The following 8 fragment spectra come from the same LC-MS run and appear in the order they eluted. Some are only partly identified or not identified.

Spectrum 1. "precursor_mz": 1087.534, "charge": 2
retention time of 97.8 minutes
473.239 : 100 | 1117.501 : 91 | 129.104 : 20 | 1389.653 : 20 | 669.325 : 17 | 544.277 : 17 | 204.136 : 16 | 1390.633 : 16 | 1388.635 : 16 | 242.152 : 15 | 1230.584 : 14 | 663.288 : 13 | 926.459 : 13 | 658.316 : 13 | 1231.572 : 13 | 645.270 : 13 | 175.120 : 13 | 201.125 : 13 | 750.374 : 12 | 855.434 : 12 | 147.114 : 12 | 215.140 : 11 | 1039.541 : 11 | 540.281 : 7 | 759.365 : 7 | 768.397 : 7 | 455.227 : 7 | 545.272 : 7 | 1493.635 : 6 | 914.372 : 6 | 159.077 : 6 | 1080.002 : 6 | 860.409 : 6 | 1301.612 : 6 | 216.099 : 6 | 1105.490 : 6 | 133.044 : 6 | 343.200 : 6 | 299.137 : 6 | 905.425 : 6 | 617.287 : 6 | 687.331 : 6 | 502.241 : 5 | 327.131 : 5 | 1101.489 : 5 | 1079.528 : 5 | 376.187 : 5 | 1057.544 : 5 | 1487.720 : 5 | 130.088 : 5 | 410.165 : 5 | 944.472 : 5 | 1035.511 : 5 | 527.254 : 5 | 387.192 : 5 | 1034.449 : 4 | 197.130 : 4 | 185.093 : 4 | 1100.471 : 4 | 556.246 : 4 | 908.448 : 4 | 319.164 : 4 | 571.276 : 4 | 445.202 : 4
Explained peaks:
| m/z | ion |
|---|---|
| 147.114 | y1 +K |
| 204.136 | y2 +G |
| 319.164 | y3 +N(+0.98) |
| 376.187 | y4 +G |
| 473.239 | y5 +P |
| 544.277 | y6 +A |
| 658.316 | y7 +N |
| 759.365 | y8 +T |
| 860.409 | y9 +T |
| 1117.501 | y11 +PC(+57.02) |
| 1230.584 | y12 +L |
| 1301.612 | y13 +A |
| 1388.635 | y14 +S |
| 1487.720 | y15 +V |
| 242.152 | b3 +GAL |
| 343.200 | b4 +T |
| 687.331 | b8 |
| 944.472 | b11 +VSA |
| 1057.544 | b12 +L |
| 129.104 | y1-18 |
| 130.088 | y1-17 |
| 527.254 | y6-17 |
| 1100.471 | y11-17 |
| 540.281 | b7-18 |
| 669.325 | b8-18 |
| 768.397 | b9-18 |
| 855.434 | b10-18 |
| 926.459 | b11-18 |
| 1039.541 | b12-18 |
| 159.077 | internal TG |
| 197.130 | internal LT-18 |
| 215.140 | internal LT |
| 216.099 | internal TN |
| 327.131 | internal PGN(+0.98)G |
| 387.192 | internal GTEV |
| 645.270 | internal PC(+57.02)TTNA |
| 133.044 | imm. C(cam) |
Peptide call: GALTGGTEVSALPC(+57.02)TTNAPGN(+0.98)GK (0.99)

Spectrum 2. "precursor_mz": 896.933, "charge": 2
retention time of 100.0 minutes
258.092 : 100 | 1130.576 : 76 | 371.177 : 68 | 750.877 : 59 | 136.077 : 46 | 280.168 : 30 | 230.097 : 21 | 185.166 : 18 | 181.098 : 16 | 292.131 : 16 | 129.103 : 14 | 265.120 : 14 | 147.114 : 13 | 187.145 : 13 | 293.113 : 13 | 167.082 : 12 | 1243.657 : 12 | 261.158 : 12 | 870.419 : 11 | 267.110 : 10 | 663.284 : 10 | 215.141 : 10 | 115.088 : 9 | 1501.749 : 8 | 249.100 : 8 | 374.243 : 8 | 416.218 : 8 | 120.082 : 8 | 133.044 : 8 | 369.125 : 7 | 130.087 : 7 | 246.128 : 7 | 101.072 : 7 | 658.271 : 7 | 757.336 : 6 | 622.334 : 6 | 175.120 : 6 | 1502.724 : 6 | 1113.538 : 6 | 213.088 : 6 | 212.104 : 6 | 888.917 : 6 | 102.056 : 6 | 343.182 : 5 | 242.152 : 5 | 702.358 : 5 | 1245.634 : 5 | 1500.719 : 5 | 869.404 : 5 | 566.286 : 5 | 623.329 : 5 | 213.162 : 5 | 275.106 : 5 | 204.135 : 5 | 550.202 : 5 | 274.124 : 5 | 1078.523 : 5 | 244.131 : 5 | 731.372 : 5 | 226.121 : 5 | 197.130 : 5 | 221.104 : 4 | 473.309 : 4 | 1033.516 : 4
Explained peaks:
| m/z | ion |
|---|---|
| 147.114 | y1 +K |
| 261.158 | y2 +N |
| 374.243 | y3 +I |
| 473.309 | y4 +V |
| 1033.516 | y9 |
| 1130.576 | y10 +P |
| 1243.657 | y11 +L |
| 622.334 | y11^2 |
| 702.358 | y12^2 +C(+57.02) |
| 750.877 | y13^2 +P |
| 293.113 | b2 +YQ(+0.98) |
| 550.202 | b4 +PC(+57.02) |
| 663.284 | b5 +L |
| 129.103 | y1-18 |
| 130.087 | y1-17 |
| 244.131 | y2-17 |
| 1113.538 | y10-17 |
| 275.106 | b2-18 |
| 265.120 | a2 |
| 371.177 | internal PC(+57.02)L |
| 658.271 | internal PSTQED |
| 101.072 | imm. Q |
| 102.056 | imm. E |
| 133.044 | imm. C(cam) |
| 136.077 | imm. Y |
Peptide call: YQ(+0.98)PC(+57.02)LPSTQEDVINK (0.99)

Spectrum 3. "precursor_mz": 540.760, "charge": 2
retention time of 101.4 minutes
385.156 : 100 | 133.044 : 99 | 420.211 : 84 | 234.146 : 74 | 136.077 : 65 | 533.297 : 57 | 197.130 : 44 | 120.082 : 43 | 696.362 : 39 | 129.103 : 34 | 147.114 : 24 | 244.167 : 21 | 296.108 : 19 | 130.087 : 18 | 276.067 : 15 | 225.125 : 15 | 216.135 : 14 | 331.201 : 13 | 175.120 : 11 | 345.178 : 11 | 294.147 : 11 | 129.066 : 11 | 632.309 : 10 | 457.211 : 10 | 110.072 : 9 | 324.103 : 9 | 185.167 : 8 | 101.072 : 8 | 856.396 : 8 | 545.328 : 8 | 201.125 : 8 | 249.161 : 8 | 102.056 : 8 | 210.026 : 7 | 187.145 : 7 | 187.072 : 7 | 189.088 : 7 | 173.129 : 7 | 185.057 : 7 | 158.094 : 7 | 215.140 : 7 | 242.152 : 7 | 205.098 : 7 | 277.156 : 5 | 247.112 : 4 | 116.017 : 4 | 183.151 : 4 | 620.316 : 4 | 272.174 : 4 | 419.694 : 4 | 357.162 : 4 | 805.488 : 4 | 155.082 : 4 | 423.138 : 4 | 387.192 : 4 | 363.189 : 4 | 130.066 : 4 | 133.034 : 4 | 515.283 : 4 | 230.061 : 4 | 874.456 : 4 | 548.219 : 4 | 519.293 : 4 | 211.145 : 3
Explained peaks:
| m/z | ion |
|---|---|
| 147.114 | y1 +K |
| 234.146 | y2 +S |
| 363.189 | y3 +E |
| 420.211 | y4 +G |
| 533.297 | y5 +L |
| 696.362 | y6 +Y |
| 856.396 | y7 +C(+57.02) |
| 225.125 | b2 +(-17.03)-QI |
| 385.156 | b3 +C(+57.02) |
| 548.219 | b4 +Y |
| 129.103 | y1-18 |
| 130.087 | y1-17 |
| 216.135 | y2-18 |
| 345.178 | y3-18 |
| 515.283 | y5-18 |
| 419.694 | y7-18^2 |
| 197.130 | a2 |
| 357.162 | a3 |
| 187.072 | internal GE |
| 249.161 | internal YL-28 |
| 277.156 | internal YL |
| 296.108 | internal C(+57.02)Y-28 |
| 324.103 | internal C(+57.02)Y |
| 387.192 | internal LGES |
| 101.072 | imm. Q |
| 102.056 | imm. E |
| 133.044 | imm. C(cam) |
| 136.077 | imm. Y |
Peptide call: (-17.03)-QIC(+57.02)YLGESK (0.99)

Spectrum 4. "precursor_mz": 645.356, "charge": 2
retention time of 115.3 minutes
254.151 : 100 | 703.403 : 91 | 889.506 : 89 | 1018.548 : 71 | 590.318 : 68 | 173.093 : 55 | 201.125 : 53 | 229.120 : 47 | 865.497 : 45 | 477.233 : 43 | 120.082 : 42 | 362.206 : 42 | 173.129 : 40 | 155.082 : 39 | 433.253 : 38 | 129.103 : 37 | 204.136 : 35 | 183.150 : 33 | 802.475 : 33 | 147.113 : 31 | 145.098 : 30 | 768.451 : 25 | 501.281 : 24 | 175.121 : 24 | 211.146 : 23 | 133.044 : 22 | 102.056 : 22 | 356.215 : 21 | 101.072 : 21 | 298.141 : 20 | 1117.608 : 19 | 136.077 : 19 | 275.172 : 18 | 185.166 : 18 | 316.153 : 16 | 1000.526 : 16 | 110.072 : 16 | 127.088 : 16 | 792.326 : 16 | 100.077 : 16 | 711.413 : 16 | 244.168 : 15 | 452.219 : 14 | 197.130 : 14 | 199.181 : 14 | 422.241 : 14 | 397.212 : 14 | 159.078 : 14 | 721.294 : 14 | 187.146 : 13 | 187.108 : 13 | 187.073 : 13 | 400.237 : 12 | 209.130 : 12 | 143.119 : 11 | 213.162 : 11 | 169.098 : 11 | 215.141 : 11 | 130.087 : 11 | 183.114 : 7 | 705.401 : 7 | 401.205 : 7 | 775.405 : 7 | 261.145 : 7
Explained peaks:
| m/z | ion |
|---|---|
| 147.113 | y1 +K |
| 204.136 | y2 +G |
| 275.172 | y3 +A |
| 362.206 | y4 +S |
| 477.233 | y5 +D |
| 590.318 | y6 +L |
| 703.403 | y7 +L |
| 802.475 | y8 +V |
| 889.506 | y9 +S |
| 1018.548 | y10 +Q(+0.98) |
| 1117.608 | y11 +V |
| 173.093 | b2 +AT |
| 401.205 | b4 +VQ(+0.98) |
| 129.103 | y1-18 |
| 130.087 | y1-17 |
| 187.108 | y2-17 |
| 155.082 | b2-18 |
| 254.151 | b3-18 |
| 145.098 | a2 |
| 244.168 | a3 |
| 159.078 | internal SA |
| 173.129 | internal TV-28 |
| 183.114 | internal TV-18 |
| 185.166 | internal VL-28 |
| 201.125 | internal TV |
| 213.162 | internal VL |
| 229.120 | internal VQ(+0.98) |
| 298.141 | internal VQ(+0.98)S-18 |
| 316.153 | internal VQ(+0.98)S |
Peptide call: ATVQ(+0.98)SVLLDSAGK (0.99)

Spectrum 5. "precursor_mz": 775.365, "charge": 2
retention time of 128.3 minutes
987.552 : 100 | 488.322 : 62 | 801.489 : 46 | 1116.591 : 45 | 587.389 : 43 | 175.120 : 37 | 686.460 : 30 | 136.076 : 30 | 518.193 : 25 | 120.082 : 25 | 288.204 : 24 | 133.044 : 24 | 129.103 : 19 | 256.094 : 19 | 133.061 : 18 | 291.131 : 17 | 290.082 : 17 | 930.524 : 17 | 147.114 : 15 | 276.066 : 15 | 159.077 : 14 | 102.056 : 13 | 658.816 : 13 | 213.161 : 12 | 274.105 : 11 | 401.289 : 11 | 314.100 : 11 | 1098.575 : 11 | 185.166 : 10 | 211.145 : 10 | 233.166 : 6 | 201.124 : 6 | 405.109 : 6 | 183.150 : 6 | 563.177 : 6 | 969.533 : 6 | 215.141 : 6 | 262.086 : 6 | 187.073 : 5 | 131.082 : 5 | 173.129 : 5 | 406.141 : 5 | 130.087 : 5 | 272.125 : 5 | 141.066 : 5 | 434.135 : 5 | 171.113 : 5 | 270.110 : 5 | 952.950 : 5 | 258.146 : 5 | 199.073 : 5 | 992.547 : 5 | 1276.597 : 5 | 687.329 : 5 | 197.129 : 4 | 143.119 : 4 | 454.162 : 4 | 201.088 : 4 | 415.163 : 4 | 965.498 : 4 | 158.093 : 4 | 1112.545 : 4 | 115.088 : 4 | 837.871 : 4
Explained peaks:
| m/z | ion |
|---|---|
| 175.120 | y1 +R |
| 288.204 | y2 +L |
| 401.289 | y3 +L |
| 488.322 | y4 +S |
| 587.389 | y5 +V |
| 686.460 | y6 +V |
| 801.489 | y7 +D |
| 930.524 | y8 +Q(+0.98) |
| 987.552 | y9 +G |
| 1116.591 | y10 +E |
| 159.077 | b2 +AS |
| 274.105 | b3 +D |
| 434.135 | b4 +C(+57.02) |
| 563.177 | b5 +E |
| 158.093 | y1-17 |
| 969.533 | y9-18 |
| 1098.575 | y10-18 |
| 687.329 | y12-18^2 |
| 141.066 | b2-18 |
| 256.094 | b3-18 |
| 131.082 | a2 |
| 406.141 | a4 |
| 173.129 | internal SL-28 |
| 187.073 | internal EG |
| 201.124 | internal SL |
| 262.086 | internal C(+57.02)E-28 |
| 276.066 | internal DC(+57.02) |
| 290.082 | internal C(+57.02)E |
| 405.109 | internal DC(+57.02)E |
| 102.056 | imm. E |
| 133.044 | imm. C(cam) |
Peptide call: ASDC(+57.02)EGQ(+0.98)DVVSLLR (0.99)

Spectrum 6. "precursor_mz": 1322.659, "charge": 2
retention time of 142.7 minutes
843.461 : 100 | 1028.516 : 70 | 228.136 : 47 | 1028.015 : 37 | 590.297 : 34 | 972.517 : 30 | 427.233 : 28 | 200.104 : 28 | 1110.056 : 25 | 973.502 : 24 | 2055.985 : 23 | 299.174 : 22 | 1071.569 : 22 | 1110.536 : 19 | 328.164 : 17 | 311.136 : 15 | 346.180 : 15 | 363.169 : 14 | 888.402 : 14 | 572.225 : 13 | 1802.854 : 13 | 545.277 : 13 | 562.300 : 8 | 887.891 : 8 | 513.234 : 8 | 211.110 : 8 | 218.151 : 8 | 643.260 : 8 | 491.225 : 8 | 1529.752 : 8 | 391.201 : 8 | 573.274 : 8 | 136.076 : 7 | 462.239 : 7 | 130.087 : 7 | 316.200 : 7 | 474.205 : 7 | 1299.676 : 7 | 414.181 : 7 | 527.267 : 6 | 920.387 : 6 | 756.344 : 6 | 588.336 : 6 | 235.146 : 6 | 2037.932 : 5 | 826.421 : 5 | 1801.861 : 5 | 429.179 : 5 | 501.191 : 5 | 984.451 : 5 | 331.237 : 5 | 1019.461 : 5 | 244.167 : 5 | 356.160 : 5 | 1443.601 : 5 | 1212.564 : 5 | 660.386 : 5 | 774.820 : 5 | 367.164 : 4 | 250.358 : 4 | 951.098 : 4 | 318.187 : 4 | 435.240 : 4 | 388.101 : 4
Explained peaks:
| m/z | ion |
|---|---|
| 218.151 | y2 +AK |
| 331.237 | y3 +I |
| 588.336 | y5 +EQ |
| 843.461 | y8 +PSA |
| 972.517 | y9 +E |
| 1071.569 | y10 +V |
| 1299.676 | y12 +EV |
| 1028.015 | y19^2 |
| 228.136 | b2 +VQ |
| 299.174 | b3 +A |
| 427.233 | b4 +Q |
| 590.297 | b5 +Y |
| 1801.861 | b16 |
| 130.087 | y1-17 |
| 211.110 | b2-17 |
| 573.274 | b5-17 |
| 826.421 | b8-17 |
| 562.300 | a5 |
| 200.104 | internal QA |
| 328.164 | internal QAQ |
| 363.169 | internal AQY |
| 414.181 | internal PGVC(+57.02) |
| 491.225 | internal QAQY |
| 513.234 | internal PSAEQ |
| 527.267 | internal PGVC(+57.02)I |
| 136.076 | imm. Y |
| 1028.516 | y19^2+i |
Peptide call: VQAQYPGVC(+57.02)INN(+0.98)EVVEPSAEQIAK (0.55) / VQAQYPGVC(+57.02)IN(+0.98)NEVVEPSAEQIAK (0.30)

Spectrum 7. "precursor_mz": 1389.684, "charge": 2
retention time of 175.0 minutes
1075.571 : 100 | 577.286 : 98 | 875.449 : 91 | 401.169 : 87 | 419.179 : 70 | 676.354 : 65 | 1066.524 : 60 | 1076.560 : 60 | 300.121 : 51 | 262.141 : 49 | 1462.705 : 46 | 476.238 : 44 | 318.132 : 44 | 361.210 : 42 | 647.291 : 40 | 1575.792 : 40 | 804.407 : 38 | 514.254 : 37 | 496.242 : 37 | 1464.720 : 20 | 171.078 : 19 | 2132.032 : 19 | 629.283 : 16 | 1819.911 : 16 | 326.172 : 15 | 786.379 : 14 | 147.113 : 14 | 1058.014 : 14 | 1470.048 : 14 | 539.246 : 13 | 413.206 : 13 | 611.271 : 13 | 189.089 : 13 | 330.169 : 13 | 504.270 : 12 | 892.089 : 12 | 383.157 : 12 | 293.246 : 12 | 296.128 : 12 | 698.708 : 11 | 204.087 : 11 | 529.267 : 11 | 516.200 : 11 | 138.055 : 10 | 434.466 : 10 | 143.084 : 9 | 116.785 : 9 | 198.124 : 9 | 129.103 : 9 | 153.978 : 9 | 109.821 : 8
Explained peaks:
| m/z | ion |
|---|---|
| 147.113 | y1 +K |
| 262.141 | y2 +D |
| 361.210 | y3 +V |
| 476.238 | y4 +D |
| 577.286 | y5 +T |
| 676.354 | y6 +V |
| 804.407 | y7 +Q |
| 875.449 | y8 +A |
| 1075.571 | y10 +SL |
| 1575.792 | y14 |
| 1066.524 | y20^2 |
| 189.089 | b2 +TS |
| 318.132 | b3 +E |
| 419.179 | b4 +T |
| 647.291 | b6 +IN(+0.98) |
| 129.103 | y1-18 |
| 1058.014 | y20-17^2 |
| 171.078 | b2-18 |
| 300.121 | b3-18 |
| 401.169 | b4-18 |
| 514.254 | b5-18 |
| 629.283 | b6-18 |
| 326.172 | internal IN(+0.98)P |
| 330.169 | internal TIN(+0.98) |
Peptide call: TSETIN(+0.98)PTDGSVIC(+57.02)QVSLAQVTDVDK (0.99)

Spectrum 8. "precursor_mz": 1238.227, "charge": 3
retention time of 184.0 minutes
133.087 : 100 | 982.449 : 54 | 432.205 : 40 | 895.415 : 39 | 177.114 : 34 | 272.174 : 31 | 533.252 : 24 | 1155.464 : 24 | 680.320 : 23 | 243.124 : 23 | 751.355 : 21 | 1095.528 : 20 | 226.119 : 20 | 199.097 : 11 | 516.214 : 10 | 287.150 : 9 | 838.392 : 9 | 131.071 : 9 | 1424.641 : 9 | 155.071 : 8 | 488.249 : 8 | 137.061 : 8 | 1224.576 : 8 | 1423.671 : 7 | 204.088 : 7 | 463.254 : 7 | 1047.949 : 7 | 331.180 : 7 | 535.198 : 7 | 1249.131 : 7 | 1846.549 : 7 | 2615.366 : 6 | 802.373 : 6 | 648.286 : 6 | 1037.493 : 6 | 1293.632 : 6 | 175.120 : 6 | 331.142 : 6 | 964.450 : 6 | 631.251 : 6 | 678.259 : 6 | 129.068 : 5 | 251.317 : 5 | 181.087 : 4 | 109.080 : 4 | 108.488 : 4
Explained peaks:
| m/z | ion |
|---|---|
| 175.120 | y1 +R |
| 272.174 | y2 +P |
| 432.205 | y3 +C(+57.02) |
| 533.252 | y4 +T |
| 680.320 | y5 +F |
| 751.355 | y6 +A |
| 838.392 | y7 +S |
| 895.415 | y8 +G |
| 982.449 | y9 +S |
| 1095.528 | y10 +L |
| 1423.671 | y13 +AEQ |
| 1037.493 | y18^2 |
| 226.119 | internal PQ |
| 488.249 | internal PYNL |
| 535.198 | internal C(+57.02)PYN |
Peptide call: C(+57.02)PGSLPEGQNN(+0.98)PQVC(+57.02)PYNLYAEQLSGSAFTC(+57.02)PR (0.35) / C(+57.02)PGSLPEGQN(+0.98)NPQVC(+57.02)PYNLYAEQLSGSAFTC(+57.02)PR (0.30) / C(+57.02)PGSLPEGQ(+0.98)NNPQVC(+57.02)PYNLYAEQLSGSAFTC(+57.02)PR (0.20)

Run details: The sample comes from Homo sapiens. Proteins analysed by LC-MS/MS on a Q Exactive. Experimental condition: method: Q Exactive, LC-MS/MS. Enzymatic digestion was performed using trypsin. Fragmentation was done with HCD.